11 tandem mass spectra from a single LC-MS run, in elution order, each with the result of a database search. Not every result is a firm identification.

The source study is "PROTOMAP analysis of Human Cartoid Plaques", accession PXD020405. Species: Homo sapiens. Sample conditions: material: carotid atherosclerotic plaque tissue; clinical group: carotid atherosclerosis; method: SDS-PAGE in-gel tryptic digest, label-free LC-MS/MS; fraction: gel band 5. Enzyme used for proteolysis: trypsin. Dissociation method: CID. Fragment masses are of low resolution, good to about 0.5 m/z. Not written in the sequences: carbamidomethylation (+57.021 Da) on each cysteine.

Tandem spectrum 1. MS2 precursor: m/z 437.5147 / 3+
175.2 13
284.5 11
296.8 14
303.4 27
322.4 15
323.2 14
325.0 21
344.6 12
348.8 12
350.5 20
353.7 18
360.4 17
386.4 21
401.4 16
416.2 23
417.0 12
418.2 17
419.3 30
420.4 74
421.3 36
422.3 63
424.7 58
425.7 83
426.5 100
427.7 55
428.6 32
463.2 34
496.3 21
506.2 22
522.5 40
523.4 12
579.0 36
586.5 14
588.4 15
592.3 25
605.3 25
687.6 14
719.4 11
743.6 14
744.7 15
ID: MCVDVNECQR
Est. probability: 90%
Modifications: only the fixed ones
Molecular formula: C49H83N17O19S3
From protein: Fibulin-1 (FBLN1, P23142)
Neutral mass: 1309.522 Da
Stretches of unproven order: M1-D4, C8-Q9
Peak labels:
* 424.7 = b7^2+
* 463.2 = y3
* 303.4 = b5^2+ or y2
* 592.3 = y4
* 605.3 = b5
* 506.2 = b4
* 353.7 = y5^2+
* 360.4 = b6^2+
* 296.8 = y4^2+
* 175.2 = y1
* 719.4 = b6

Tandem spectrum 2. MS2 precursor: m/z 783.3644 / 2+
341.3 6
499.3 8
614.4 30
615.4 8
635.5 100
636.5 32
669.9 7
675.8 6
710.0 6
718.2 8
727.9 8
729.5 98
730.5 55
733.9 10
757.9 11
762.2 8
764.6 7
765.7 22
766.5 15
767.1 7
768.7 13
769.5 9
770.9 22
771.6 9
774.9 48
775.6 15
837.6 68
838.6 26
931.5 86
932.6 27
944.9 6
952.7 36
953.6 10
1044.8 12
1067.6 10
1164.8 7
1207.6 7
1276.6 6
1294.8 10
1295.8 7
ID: LNRDDDSDLYSPR
Est. probability: 99%
Modifications: none
Molecular formula: C64H100N20O26
Neutral mass: 1564.714 Da
Stretches of unproven order: L1-N2, R3-D4, S7-D8, P12-R13
Peak labels:
* 635.5 = y5
* 729.5 = b6
* 931.5 = b8
* 837.6 = y7
* 730.5 = b6 isotope
* 952.7 = y8
* 636.5 = y5 isotope
* 614.4 = b5
* 932.6 = b8 isotope
* 838.6 = y7 isotope
* 1044.8 = b9
* 1067.6 = y9
* 1294.8 = b11
* 953.6 = y8 isotope
* 615.4 = b5 isotope
* 499.3 = b4
* 718.2 = y12-18^2+
* 1295.8 = b11 isotope
* 1164.8 = y10-18
* 1207.6 = b10
* 669.9 = y11^2+
* 341.3 = y3-18
* 1276.6 = b11-18

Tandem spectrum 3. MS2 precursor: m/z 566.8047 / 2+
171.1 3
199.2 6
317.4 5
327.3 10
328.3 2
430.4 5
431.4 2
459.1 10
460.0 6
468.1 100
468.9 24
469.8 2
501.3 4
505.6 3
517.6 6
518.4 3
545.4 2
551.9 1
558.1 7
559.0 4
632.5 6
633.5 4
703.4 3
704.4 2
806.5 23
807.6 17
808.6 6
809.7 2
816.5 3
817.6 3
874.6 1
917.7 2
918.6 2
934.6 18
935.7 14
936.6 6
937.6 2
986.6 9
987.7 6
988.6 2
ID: WENKDSLIK
Est. probability: 80%
Neutral mass: 1131.595 Da
Peak labels:
* 986.6 = b8
* 987.7 = b8 isotope
* 430.4 = b3
* 703.4 = y6
* 431.4 = b3 isotope

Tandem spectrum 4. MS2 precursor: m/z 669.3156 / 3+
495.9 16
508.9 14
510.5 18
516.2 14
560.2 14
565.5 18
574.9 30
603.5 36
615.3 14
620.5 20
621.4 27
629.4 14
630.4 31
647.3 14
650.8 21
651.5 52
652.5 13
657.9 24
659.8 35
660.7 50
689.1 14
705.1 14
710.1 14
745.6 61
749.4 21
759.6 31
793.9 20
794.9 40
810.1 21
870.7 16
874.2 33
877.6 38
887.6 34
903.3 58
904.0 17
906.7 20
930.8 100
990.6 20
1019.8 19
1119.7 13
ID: LCSQMEQLEQENQQLK
Est. probability: 99%
Modifications: only the fixed ones
Molecular formula: C81H136N24O31S2
From protein: GRIP1-associated protein 1 (GRIPAP1, Q4V328)
Neutral mass: 2004.925 Da
Stretches of unproven order: L1-M5, N12-Q13
Peak labels:
* 930.8 = b15^2+
* 877.6 = b7
* 887.6 = y7
* 874.2 = b14^2+
* 630.4 = y5
* 759.6 = y6
* 749.4 = b6
* 810.1 = b13^2+
* 620.5 = b5
* 990.6 = b8
* 565.5 = y9^2+
* 495.9 = b8^2+
* 560.2 = b9^2+
* 689.1 = b11^2+
* 508.9 = y8^2+
* 629.4 = y10^2+
* 1119.7 = b9

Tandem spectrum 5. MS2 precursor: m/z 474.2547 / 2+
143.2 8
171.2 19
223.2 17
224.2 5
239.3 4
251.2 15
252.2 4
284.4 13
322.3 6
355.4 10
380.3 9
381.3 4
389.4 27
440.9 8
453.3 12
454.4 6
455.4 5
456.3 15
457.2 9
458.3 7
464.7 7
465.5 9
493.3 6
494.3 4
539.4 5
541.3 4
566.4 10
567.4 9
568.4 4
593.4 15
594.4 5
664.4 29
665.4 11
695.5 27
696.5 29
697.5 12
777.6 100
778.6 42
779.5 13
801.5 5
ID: AVIAWMEK
Est. probability: 99%
Modifications: none
Molecular formula: C44H70N10O11S
From protein: Inactive carboxypeptidase-like protein X2 (CPXM2, Q8N436)
Neutral mass: 946.495 Da
Stretches of unproven order: A1-V2, M6-E7
Peak labels:
* 777.6 = y6
* 778.6 = y6 isotope
* 664.4 = y5
* 389.4 = y6^2+
* 171.2 = b2
* 593.4 = y4
* 284.4 = b3
* 665.4 = y5 isotope
* 355.4 = b4
* 465.5 = p-18^2+
* 380.3 = y6-18^2+
* 143.2 = a2
* 594.4 = y4 isotope
* 801.5 = b7
* 541.3 = b5

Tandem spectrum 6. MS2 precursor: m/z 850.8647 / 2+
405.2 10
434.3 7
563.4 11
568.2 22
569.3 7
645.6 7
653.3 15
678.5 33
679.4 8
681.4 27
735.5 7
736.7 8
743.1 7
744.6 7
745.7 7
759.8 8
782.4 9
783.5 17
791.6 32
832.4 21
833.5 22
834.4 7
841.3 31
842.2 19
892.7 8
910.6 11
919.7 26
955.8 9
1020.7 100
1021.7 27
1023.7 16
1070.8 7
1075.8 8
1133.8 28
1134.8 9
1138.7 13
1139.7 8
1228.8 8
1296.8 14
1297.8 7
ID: CDEYITQLDEMQR
Est. probability: 99%
Modifications: only the fixed ones
Molecular formula: C69H109N19O27S2
From protein: Protein bicaudal D homolog 2 (BICD2, Q8TD16)
Neutral mass: 1699.715 Da
Stretches of unproven order: C1-E3, M11-R13
Peak labels:
* 1020.7 = y8
* 678.5 = y5
* 791.6 = y6
* 1133.8 = y9
* 1021.7 = y8 isotope
* 681.4 = b5
* 919.7 = y7
* 568.2 = b4
* 1023.7 = b8
* 1296.8 = y10
* 1138.7 = b9
* 563.4 = y4
* 910.6 = b7
* 405.2 = b3
* 782.4 = b6
* 1134.8 = y9 isotope
* 679.4 = y5 isotope
* 1139.7 = b9 isotope
* 434.3 = y3
* 1297.8 = y10 isotope
* 569.3 = b4 isotope

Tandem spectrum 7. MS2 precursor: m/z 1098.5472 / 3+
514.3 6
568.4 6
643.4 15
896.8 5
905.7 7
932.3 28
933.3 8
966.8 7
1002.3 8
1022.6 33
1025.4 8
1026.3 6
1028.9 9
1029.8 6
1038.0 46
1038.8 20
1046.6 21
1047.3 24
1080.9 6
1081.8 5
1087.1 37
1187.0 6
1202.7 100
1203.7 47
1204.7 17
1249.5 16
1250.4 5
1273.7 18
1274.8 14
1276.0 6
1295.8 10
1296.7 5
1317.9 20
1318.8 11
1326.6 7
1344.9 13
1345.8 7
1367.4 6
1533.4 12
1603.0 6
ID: QTPSGPTKPSEGPAKVEEEAAPSIFDEPLER
Est. probability: 90%
Modifications: none
Molecular formula: C143H225N37O52
From protein: Leiomodin-1 (LMOD1, P29536)
Neutral mass: 3292.620 Da
Stretches of unproven order: Q1-T2, P3-P6, T7-K8, P9-E17, P22-I24, F25-D26, P28-R31
Peak labels:
* 1202.7 = y10
* 1203.7 = y10 isotope
* 1038.0 = b21-18^2+ or b21-17^2+
* 1022.6 = y29^3+
* 1046.6 = b21^2+
* 1273.7 = y11
* 1249.5 = y23^2+
* 643.4 = y5
* 1274.8 = y11 isotope
* 1344.9 = y12
* 1002.3 = b20-18^2+
* 966.8 = b19-18^2+
* 1345.8 = y12 isotope
* 905.7 = y7
* 1603.0 = y14
* 514.3 = y4
* 568.4 = b6

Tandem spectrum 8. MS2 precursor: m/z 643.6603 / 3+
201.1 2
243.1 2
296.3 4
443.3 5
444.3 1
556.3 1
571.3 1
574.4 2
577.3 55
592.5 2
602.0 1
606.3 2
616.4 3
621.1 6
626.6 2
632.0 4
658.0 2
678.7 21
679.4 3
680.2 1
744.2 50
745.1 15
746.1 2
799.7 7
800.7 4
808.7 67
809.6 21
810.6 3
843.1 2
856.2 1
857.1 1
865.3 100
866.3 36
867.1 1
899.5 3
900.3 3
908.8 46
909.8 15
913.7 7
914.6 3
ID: QAEEQVEAARKDLDQAK
Est. probability: 90%
Modifications: none
Molecular formula: C79H133N25O31
From protein: Helicase SRCAP (SRCAP, Q6ZRS2)
Neutral mass: 1927.959 Da
Stretches of unproven order: Q1-A2, E3-K11, L13-K17
Peak labels:
* 865.3 = y15^2+
* 577.3 = y15^3+
* 678.7 = b12^2+
* 621.1 = b11^2+

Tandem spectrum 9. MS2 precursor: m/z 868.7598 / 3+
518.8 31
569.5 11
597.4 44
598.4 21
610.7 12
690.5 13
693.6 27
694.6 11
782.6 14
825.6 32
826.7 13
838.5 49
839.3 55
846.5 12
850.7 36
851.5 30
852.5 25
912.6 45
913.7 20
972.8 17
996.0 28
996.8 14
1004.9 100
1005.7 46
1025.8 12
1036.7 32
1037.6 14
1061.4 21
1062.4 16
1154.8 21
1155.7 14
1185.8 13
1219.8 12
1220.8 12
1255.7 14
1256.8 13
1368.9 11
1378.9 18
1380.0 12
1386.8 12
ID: LEQILPNAQLVFSDPSQCDSNTK
Est. probability: 90%
Modifications: only the fixed ones
Molecular formula: C111H178N30O40S
From protein: F-BAR domain only protein 2 (FCHO2, Q0JRZ9)
Neutral mass: 2603.258 Da
Stretches of unproven order: L1-I4, P6-V11, F12-D14, P15-K23
Peak labels:
* 1004.9 = y18^2+
* 597.4 = b5
* 1036.7 = y9
* 518.8 = y9^2+
* 693.6 = y12^2+
* 1061.4 = y19^2+
* 598.4 = b5 isotope
* 1037.6 = y9 isotope
* 1219.8 = b11
* 610.7 = b11^2+
* 1220.8 = b11 isotope
* 569.5 = a5

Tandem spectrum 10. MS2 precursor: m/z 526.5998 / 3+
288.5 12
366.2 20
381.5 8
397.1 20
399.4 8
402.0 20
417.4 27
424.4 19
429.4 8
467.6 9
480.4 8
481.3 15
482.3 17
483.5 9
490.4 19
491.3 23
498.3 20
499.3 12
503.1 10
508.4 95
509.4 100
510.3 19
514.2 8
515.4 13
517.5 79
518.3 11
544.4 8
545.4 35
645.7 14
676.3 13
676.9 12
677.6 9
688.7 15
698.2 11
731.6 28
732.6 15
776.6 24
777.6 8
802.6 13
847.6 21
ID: LLGMETMAWQEIR
Est. probability: 99%
Modifications: none
Molecular formula: C69H112N18O20S2
From protein: Complement C2 (C2, P06681)
Neutral mass: 1576.778 Da
Stretches of unproven order: L1-E5, I12-R13
Peak labels:
* 508.4 = b9-18^2+
* 517.5 = b9^2+
* 545.4 = y4
* 731.6 = y5
* 417.4 = y3
* 776.6 = b7
* 847.6 = b8
* 402.0 = y6^2+
* 424.4 = b8^2+
* 732.6 = y5 isotope
* 802.6 = y6
* 288.5 = y2
* 467.6 = y7^2+
* 399.4 = y3-18
* 544.4 = b5
* 777.6 = b7 isotope

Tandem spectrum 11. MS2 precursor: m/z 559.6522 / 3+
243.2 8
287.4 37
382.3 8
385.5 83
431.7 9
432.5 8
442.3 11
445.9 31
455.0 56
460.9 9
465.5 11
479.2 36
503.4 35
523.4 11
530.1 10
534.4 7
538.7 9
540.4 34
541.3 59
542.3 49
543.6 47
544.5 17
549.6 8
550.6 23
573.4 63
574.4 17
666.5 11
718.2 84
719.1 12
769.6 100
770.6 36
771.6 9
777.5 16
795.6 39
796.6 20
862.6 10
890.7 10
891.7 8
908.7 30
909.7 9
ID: EIPVLNELPVPMVAR
Est. probability: 90%
Modifications: none
Molecular formula: C76H129N19O21S
From protein: Inactive carboxypeptidase-like protein X2 (CPXM2, Q8N436)
Neutral mass: 1675.935 Da
Stretches of unproven order: E1-I2, P3-N6, P11-R15
Peak labels:
* 769.6 = y7
* 718.2 = y13^2+
* 385.5 = y7^2+
* 573.4 = y5
* 455.0 = b8^2+
* 795.6 = b7
* 287.4 = y5^2+
* 770.6 = y7 isotope
* 503.4 = b9^2+
* 445.9 = b8-18^2+
* 908.7 = b8
* 796.6 = b7 isotope
* 574.4 = y5 isotope
* 777.5 = b7-18
* 666.5 = b6
* 909.7 = b8 isotope
* 243.2 = b2
* 534.4 = b5-18